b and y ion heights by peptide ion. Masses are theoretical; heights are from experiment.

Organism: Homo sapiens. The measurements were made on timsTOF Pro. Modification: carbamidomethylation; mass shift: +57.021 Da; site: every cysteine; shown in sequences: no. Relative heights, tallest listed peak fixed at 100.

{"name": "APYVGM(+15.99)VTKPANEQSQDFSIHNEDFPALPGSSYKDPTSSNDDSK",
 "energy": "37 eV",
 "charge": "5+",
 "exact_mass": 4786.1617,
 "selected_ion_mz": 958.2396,
 "mz": [1587.677,1304.575,1236.046,1090.520,1065.433,1033.978,990.462,983.455,963.497,950.406,842.868,835.402,795.385,794.342,751.869,665.274,635.286,578.242,566.297,530.778,488.250,464.199,431.229,332.160,234.145],
 "rel": [17,38,76,86,46,7,75,33,36,86,56,56,36,55,57,27,40,27,52,71,42,59,31,100,55],
 "annotation": ["y_15+","y_24++","y_23++","b_20++","y_10+","b_19++","b_18++","y_19++","b_9+","y_9+","y_16++","b_8+","b_15++","y_15++","b_14++","y_6+","b_6+","y_5+","b_11++","b_10++","b_5+","y_4+","b_4+","b_3+","y_2+"]}

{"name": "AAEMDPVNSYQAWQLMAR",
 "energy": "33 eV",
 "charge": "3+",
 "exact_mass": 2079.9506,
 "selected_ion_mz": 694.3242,
 "mz": [1367.652,1277.547,1166.578,1078.451,1003.514,915.388,875.456,828.356,804.419,782.390,733.864,714.313,684.330,618.339,615.244,583.792,518.192,490.281,403.165,377.197,272.124],
 "rel": [3,18,12,11,31,25,42,31,41,100,26,84,52,77,14,35,45,29,13,17,30],
 "annotation": ["y_11+","b_12+","y_9+","b_10+","y_8+","b_9+","y_7+","b_8+","y_6+","y_13++","y_12++","b_7+","y_11++","y_5+","b_6+","y_9++","b_5+","y_4+","b_4+","y_3+","b_3+"]}

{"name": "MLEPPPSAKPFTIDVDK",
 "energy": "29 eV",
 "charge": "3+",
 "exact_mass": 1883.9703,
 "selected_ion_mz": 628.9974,
 "mz": [934.488,877.472,837.435,820.930,812.426,756.409,707.882,690.367,659.356,610.830,589.319,467.748,374.174,361.208,245.132],
 "rel": [33,46,31,38,38,100,42,46,38,41,19,49,38,39,83],
 "annotation": ["y_8+","y_16++","y_7+","y_15++","b_15++","y_14++","y_13++","y_6+","y_12++","y_11++","y_5+","y_8++","b_3+","y_3+","b_2+"]}

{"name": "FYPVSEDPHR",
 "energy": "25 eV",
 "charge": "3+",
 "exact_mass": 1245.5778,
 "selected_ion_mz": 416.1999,
 "mz": [839.401,740.332,723.335,653.300,594.292,507.260,468.730,409.231,312.178,311.139],
 "rel": [20,100,12,18,20,37,35,39,29,21],
 "annotation": ["y_7+","y_6+","b_6+","y_5+","b_5+","b_4+","y_8++","y_3+","y_2+","b_2+"]}

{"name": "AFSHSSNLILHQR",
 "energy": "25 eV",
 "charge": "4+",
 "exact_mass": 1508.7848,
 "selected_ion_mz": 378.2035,
 "mz": [893.532,731.311,666.405,553.320,534.301,443.204,440.236,306.145],
 "rel": [33,81,54,100,77,91,40,93],
 "annotation": ["y_7+","b_7+","y_5+","y_4+","y_9++","b_4+","y_3+","b_3+"]}

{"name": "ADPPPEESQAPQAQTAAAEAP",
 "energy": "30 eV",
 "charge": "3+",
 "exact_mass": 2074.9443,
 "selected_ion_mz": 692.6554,
 "mz": [1318.591,1054.516,1022.443,951.405,823.347,758.368,736.315,630.309,607.272,478.230,387.187,381.177,316.150],
 "rel": [44,89,71,64,41,56,73,10,44,100,90,89,93],
 "annotation": ["b_13+","y_11+","b_10+","b_9+","b_8+","y_8+","b_7+","y_7+","b_6+","b_5+","y_4+","b_4+","y_3+"]}

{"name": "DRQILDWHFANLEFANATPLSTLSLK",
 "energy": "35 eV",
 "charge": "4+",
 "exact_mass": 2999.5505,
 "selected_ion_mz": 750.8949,
 "mz": [1509.760,1211.596,1144.657,1072.021,1064.527,1030.614,1021.498,985.979,959.577,928.958,927.468,893.439,858.529,819.905,761.477,755.383,746.406,741.389,698.841,648.393,641.820,626.362,608.351,606.301,561.361,532.767,513.278,480.292,460.313,429.768,347.229,260.197],
 "rel": [33,31,17,26,38,27,38,27,26,31,56,61,100,63,38,50,42,92,73,47,55,48,33,29,27,52,30,52,13,34,81,25],
 "annotation": ["b_12+","b_9+","y_11+","b_18++","b_8+","y_10+","b_17++","b_16++","y_9+","b_15++","b_7+","b_14++","y_8+","b_13++","y_7+","b_12++","y_14++","b_6+","b_11++","y_6+","b_10++","b_5+","y_12++","b_9++","y_5+","b_8++","b_4+","y_9++","y_4+","y_8++","y_3+","y_2+"]}